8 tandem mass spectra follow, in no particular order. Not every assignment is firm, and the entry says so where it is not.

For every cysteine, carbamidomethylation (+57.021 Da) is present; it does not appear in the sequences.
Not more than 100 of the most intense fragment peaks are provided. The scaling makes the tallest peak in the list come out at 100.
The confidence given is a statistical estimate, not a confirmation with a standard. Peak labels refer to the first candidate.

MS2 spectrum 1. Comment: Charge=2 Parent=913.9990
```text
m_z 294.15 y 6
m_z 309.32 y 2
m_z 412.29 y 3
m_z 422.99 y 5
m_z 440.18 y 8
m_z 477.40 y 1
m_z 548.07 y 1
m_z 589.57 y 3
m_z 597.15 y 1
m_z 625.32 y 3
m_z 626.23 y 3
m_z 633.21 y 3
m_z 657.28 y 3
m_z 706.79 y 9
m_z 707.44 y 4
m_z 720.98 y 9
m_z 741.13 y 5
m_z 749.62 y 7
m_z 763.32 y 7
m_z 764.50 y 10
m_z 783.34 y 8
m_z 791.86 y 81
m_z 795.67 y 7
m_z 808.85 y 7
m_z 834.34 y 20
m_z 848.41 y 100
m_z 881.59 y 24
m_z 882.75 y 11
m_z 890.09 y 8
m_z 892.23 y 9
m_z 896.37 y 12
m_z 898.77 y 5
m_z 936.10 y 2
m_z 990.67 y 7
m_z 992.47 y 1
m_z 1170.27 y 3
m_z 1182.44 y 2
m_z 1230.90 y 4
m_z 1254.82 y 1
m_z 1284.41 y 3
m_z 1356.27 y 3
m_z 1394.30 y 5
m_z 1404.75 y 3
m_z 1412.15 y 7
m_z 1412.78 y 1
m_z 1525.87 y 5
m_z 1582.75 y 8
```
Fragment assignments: 657.28 [y6], 1404.75 [y13], 808.85 [y15^2 +PD], 422.99 [b4], 1284.41 [b12], 1412.78 [b13 +K], 706.79 [b13^2], 1525.87 [b14 +I], 763.32 [b14^2], 1582.75 [b15 +G], 791.86 [b15^2], 848.41 [b16^2 +I]
First choice: [Delta:H(2)C(2)]-LAPDYDALDVANKIGII, 0.85
Calculated monoisotopic mass: 1825.9826 Da
Species: Homo sapiens

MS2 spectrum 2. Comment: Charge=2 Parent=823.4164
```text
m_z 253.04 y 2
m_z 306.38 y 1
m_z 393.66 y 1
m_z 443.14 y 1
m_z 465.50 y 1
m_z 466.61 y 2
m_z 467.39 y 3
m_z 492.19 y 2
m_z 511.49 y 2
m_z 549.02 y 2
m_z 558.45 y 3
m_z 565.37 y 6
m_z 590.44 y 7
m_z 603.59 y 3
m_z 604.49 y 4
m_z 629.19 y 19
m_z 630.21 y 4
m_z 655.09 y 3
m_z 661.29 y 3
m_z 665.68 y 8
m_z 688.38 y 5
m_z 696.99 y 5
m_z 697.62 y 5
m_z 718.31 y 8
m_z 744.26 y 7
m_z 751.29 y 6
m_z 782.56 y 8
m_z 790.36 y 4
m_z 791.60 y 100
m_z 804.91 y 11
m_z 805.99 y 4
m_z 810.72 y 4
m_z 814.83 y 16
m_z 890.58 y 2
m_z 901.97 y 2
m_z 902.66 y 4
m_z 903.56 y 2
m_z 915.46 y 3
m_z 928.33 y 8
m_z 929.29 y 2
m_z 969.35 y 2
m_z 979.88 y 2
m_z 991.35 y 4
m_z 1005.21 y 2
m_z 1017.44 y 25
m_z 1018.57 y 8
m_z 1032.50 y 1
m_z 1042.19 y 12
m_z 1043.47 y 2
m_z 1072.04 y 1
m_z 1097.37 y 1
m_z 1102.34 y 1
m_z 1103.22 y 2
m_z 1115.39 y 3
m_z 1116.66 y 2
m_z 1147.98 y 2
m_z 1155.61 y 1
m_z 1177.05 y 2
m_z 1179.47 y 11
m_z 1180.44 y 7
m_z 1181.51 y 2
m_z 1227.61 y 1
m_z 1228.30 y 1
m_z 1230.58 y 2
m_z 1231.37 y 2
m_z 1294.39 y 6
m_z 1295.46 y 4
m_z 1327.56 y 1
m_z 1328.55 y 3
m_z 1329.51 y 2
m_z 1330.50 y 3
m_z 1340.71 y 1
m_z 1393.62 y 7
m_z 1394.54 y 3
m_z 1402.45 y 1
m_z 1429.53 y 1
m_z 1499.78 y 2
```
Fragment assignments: 629.19 [y5], 744.26 [y6 +D], 928.33 [y8 +IA], 1179.47 [y10 +HN], 1294.39 [y11 +D], 1393.62 [y12 +V], 253.04 [b2 +[Delta:H(2)C(2)]-LI], 718.31 [b6], 1017.44 [b9 +IAD], 1327.56 [b11 +YM[Oxidation]], 630.21 [y5 M+1], 929.29 [y8 M+1], 1018.57 [b9 M+1], 1295.46 [y11 M+1], 1394.54 [y12 M+1]
First choice: [Delta:H(2)C(2)]-LIVDHNIADYM[Oxidation]TAK, 0.85
Calculated monoisotopic mass: 1644.8181 Da
Species: Homo sapiens

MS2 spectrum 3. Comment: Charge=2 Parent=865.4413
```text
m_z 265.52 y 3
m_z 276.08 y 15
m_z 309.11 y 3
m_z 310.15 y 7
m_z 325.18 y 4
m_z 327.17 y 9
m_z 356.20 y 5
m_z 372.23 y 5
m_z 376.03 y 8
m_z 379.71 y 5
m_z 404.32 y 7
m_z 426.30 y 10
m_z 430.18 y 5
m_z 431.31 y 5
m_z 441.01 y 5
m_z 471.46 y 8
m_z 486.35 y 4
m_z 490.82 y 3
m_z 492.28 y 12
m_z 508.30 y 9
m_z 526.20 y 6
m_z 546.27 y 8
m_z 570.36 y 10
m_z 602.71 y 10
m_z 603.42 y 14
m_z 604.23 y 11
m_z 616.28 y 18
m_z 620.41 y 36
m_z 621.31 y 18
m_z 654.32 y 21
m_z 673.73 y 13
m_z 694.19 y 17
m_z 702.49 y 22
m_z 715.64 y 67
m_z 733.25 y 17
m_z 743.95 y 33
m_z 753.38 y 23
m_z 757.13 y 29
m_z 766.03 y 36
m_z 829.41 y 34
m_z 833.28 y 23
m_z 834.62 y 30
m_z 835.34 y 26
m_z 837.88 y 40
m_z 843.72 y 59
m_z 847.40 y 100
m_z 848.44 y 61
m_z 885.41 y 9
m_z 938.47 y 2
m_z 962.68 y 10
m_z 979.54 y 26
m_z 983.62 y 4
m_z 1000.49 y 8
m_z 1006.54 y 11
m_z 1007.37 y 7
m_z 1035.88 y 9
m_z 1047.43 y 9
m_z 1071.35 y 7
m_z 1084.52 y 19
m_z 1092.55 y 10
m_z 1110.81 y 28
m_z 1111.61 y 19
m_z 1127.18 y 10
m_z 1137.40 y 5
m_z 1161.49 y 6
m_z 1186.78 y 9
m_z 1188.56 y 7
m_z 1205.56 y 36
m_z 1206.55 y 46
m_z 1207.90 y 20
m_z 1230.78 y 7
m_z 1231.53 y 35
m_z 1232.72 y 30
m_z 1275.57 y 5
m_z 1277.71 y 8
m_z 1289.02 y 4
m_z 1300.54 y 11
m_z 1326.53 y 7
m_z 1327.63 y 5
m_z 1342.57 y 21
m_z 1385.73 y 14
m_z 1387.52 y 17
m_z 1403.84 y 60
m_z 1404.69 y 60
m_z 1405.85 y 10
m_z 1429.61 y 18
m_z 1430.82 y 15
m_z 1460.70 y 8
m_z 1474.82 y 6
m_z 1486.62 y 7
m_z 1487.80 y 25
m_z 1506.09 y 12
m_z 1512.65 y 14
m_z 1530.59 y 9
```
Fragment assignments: none made
First choice: not identified

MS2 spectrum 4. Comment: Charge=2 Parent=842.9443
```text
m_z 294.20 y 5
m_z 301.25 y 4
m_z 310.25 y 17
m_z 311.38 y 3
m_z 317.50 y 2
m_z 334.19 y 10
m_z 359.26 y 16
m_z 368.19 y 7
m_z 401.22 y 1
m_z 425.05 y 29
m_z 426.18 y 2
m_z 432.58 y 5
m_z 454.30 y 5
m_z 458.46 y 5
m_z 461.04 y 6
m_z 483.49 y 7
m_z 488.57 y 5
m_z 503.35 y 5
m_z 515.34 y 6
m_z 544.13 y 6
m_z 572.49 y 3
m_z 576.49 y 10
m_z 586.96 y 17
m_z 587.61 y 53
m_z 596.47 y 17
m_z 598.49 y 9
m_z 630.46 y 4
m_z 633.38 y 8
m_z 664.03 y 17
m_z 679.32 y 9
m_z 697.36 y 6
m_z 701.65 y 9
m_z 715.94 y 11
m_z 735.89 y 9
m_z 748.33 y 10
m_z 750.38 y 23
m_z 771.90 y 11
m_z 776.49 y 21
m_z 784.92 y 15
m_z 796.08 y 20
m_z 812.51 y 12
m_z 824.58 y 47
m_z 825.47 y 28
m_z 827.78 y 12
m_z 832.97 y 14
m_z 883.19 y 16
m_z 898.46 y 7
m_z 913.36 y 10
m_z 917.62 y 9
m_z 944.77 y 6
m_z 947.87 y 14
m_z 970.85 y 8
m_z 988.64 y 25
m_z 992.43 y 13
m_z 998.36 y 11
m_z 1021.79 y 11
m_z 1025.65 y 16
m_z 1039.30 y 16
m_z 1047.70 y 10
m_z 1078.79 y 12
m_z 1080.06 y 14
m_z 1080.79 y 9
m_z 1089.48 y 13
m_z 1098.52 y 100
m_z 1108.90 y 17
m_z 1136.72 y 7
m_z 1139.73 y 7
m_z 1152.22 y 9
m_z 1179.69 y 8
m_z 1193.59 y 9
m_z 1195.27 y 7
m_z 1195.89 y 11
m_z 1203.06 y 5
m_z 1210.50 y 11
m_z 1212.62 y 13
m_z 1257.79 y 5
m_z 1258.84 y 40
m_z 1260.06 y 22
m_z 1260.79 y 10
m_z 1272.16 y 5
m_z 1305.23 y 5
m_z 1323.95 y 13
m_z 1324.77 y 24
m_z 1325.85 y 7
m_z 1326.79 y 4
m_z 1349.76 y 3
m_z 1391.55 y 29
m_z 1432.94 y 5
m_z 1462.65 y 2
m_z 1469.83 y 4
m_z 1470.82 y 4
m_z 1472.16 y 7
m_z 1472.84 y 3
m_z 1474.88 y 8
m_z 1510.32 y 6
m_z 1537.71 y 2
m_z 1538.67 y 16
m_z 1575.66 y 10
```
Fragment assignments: 294.20 [y2 +FK], 587.61 [y5 +PPV], 917.62 [y8 +DSQ], 988.64 [y9 +A], 1089.48 [y10 +T], 715.94 [y13^2 +LDL], 368.19 [b3 +[Delta:H(2)C(2)]-LDL], 596.47 [b5 +DL], 883.19 [b8 +TAD], 1098.52 [b10 +SQ], 1391.55 [b13 +PPV], 1538.67 [b14 +F], 679.32 [b6-18], 750.38 [b7-18]
First choice: [Delta:H(2)C(2)]-LDLDLTADSQPPVFK, 0.90
Calculated monoisotopic mass: 1683.8720 Da
Species: Homo sapiens

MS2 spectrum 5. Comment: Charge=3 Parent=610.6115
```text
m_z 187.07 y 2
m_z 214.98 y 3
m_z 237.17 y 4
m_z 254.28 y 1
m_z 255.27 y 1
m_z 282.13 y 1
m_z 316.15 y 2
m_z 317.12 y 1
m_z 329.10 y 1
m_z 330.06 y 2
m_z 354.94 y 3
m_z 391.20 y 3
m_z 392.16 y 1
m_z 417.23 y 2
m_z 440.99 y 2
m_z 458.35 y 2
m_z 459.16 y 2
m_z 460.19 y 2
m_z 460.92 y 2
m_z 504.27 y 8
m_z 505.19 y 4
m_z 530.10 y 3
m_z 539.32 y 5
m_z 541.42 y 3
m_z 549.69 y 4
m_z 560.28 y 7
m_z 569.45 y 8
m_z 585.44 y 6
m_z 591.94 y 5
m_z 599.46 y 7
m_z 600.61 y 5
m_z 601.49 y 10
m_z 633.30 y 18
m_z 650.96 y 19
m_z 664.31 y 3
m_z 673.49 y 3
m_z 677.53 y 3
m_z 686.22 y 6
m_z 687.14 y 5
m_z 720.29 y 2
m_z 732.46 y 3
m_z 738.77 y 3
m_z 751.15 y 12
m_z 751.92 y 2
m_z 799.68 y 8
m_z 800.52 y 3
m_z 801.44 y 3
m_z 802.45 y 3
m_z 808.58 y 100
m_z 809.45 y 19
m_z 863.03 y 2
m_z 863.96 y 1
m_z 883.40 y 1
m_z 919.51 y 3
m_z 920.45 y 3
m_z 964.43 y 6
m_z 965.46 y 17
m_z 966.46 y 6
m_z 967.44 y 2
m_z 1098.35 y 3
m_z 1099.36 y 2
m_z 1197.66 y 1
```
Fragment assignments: 391.20 [y3 +ESR], 504.27 [y4 +L], 633.30 [y5 +E], 732.46 [y6 +V], 569.45 [y9^2 +M[Dioxidation]NK], 650.96 [y10^2 +Y], 751.15 [y12^2 +EA], 808.58 [y13^2 +D], 214.98 [b2 +DV], 330.06 [b3 +D], 530.10 [b5 +EA], 1098.35 [b9], 549.69 [b9^2], 599.46 [b10^2 +V], 720.29 [b12^2 +EL], 187.07 [a2], 799.68 [y13-18^2 or y13-17^2], 1099.36 [b9 M+1]
First choice: DVDEAYM[Dioxidation]NKVELESR, 0.90
Calculated monoisotopic mass: 1828.8149 Da
Species: Homo sapiens

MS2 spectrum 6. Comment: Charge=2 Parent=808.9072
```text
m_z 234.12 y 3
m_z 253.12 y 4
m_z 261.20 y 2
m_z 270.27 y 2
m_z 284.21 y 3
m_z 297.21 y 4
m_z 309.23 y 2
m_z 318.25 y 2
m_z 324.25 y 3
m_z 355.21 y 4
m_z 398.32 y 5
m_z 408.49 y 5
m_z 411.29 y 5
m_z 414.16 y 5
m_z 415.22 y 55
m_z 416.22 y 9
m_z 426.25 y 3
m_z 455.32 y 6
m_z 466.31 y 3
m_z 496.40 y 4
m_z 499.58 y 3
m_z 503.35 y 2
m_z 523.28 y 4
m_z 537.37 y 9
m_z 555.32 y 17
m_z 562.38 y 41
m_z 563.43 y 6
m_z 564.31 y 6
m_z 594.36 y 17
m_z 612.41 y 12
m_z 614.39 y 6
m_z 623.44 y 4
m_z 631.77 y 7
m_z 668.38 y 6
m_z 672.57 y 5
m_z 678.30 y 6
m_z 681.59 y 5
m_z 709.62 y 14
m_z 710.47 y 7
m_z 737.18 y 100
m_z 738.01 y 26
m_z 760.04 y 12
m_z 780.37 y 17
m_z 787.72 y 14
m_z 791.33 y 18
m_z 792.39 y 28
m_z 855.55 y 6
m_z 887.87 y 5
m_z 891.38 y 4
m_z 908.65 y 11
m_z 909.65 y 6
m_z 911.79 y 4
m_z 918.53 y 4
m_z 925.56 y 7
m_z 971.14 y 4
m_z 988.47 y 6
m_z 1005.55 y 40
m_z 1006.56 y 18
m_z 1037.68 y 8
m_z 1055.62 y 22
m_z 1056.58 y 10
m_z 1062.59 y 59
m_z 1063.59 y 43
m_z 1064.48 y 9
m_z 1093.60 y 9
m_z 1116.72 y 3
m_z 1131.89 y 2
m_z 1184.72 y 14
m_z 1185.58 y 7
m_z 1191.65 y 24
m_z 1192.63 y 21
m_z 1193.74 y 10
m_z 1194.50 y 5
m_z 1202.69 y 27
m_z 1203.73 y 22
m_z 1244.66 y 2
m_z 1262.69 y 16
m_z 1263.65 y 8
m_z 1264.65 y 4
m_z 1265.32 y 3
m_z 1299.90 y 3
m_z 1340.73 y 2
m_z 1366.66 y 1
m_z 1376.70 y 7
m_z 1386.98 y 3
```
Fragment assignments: 318.25 [y2 +E[Methyl]R], 415.22 [y3 +P], 562.38 [y4 +F], 1005.55 [y8], 503.35 [y8^2], 1062.59 [y9 +G], 1191.65 [y10 +E], 1262.69 [y11 +A], 737.18 [y13^2 +PL], 355.21 [b4], 426.25 [b5 +A], 555.32 [b6 +E], 612.41 [b7 +G], 1055.62 [b11], 1202.69 [b12 +F], 988.47 [y8-17], 1244.66 [y11-18], 537.37 [b6-18], 594.36 [b7-18], 1037.68 [b11-18], 1184.72 [b12-18], 709.62 [y5 or b8], 780.37 [y6 or y14^2], 908.65 [y7 or b10], 416.22 [y3 M+1], 563.43 [y4 M+1], 1006.56 [y8 M+1], 1056.58 [b11 M+1], 1063.59 [y9 M+1], 1192.63 [y10 M+1], 1203.73 [b12 M+1], 1263.65 [y11 M+1]
First choice: GSPLAEGPQAFFPE[Methyl]R, 0.85
Calculated monoisotopic mass: 1615.7995 Da
Species: Homo sapiens

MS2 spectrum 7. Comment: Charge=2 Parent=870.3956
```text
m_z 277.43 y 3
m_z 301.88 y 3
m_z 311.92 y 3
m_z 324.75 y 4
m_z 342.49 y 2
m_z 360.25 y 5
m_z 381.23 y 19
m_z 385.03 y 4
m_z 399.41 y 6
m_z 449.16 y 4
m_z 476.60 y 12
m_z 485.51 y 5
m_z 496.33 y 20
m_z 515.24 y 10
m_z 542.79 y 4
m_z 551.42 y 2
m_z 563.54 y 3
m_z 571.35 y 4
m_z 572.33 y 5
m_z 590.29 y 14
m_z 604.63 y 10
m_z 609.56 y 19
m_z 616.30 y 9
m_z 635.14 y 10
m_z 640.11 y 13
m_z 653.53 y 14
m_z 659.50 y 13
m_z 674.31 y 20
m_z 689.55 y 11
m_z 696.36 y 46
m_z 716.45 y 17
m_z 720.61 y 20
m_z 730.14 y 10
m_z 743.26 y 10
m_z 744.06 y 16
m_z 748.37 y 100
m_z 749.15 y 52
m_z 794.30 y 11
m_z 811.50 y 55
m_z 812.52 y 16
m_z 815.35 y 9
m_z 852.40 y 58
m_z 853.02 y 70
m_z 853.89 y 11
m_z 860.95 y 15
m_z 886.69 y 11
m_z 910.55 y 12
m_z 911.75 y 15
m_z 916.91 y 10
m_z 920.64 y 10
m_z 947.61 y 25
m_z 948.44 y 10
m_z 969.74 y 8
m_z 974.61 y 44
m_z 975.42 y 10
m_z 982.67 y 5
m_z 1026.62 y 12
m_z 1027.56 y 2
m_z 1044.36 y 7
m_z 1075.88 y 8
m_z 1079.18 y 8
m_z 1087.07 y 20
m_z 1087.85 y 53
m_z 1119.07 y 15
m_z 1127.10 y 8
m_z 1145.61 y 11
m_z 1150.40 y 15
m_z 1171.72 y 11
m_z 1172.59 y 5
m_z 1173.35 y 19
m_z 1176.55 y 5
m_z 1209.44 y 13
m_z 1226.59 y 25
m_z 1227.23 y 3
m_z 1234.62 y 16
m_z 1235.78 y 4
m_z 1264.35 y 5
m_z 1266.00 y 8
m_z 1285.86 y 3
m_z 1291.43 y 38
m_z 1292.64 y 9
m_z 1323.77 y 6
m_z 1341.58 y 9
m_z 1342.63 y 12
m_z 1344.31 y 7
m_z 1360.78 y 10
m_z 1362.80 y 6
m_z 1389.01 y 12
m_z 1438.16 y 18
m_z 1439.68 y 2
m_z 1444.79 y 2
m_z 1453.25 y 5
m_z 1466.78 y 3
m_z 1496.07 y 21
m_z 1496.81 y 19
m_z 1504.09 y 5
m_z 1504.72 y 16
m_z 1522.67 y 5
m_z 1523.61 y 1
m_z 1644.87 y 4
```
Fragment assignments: 381.23 [y3 +YAK], 496.33 [y4 +D], 609.56 [y5 +L], 696.36 [y6 +S], 811.50 [y7 +D], 974.61 [y8 +Y], 1087.85 [y9 +I], 1234.62 [y10 +M[Oxidation]], 1291.43 [y11 +G], 449.16 [b4], 653.53 [b6 +GM[Oxidation]], 1044.36 [b9 +IYD], 1522.67 [b13], 635.14 [b6-18], 1026.62 [b9-18], 1226.59 [b11-18], 1341.58 [b12-18], 1504.72 [b13-18], 748.37 [y13^2 or b7-18], 812.52 [y7 M+1], 975.42 [y8 M+1], 1027.56 [b9-18 M+1], 1235.78 [y10 M+1], 1523.61 [b13 M+1]
First choice: [Acetyl]-TTGFGM[Oxidation]IYDSLDYAK, 0.60

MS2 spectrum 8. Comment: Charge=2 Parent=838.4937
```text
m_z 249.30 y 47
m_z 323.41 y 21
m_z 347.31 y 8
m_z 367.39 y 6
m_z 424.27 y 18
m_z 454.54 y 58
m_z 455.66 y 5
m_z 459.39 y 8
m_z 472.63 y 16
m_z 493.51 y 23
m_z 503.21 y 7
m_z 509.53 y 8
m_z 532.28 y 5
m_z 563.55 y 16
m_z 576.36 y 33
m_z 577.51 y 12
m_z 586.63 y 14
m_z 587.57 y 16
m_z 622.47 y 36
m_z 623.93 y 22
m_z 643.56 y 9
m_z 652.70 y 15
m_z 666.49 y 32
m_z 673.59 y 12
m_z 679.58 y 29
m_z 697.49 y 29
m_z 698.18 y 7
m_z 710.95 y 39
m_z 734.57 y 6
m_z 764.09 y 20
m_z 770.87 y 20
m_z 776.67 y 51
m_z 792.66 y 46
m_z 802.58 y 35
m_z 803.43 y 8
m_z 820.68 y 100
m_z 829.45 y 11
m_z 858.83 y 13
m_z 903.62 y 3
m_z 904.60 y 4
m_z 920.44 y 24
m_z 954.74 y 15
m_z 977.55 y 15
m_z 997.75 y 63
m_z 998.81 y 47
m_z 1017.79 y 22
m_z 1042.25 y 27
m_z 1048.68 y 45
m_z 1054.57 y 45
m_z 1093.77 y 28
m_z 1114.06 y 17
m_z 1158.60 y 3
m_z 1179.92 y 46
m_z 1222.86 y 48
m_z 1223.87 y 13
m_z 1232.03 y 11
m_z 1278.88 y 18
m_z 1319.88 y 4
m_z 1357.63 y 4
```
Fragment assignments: 454.54 [y4], 622.47 [y6 +PA], 679.58 [y7 +G], 792.66 [y8 +I], 586.63 [b5], 997.75 [b9], 1222.86 [b12 +GPA], 1319.88 [b13 +P], 903.62 [y9-17], 829.45 [precursor-18^2], 455.66 [y4 M+1], 998.81 [b9 M+1], 1223.87 [b12 M+1]
First choice: [Delta:H(2)C(2)]-LFVEALGQIGPAPPLK, 0.85
Calculated monoisotopic mass: 1674.9709 Da
Species: Homo sapiens

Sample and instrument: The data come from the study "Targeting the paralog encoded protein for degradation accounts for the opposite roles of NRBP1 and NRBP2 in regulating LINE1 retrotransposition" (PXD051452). The biological material was derived from Homo sapiens. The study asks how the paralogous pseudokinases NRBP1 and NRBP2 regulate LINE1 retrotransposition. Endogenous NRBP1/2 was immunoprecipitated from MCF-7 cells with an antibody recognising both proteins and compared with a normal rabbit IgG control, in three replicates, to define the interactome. The enzyme used for digestion was trypsin. The fragment scans are low resolution (about ±0.5 m/z).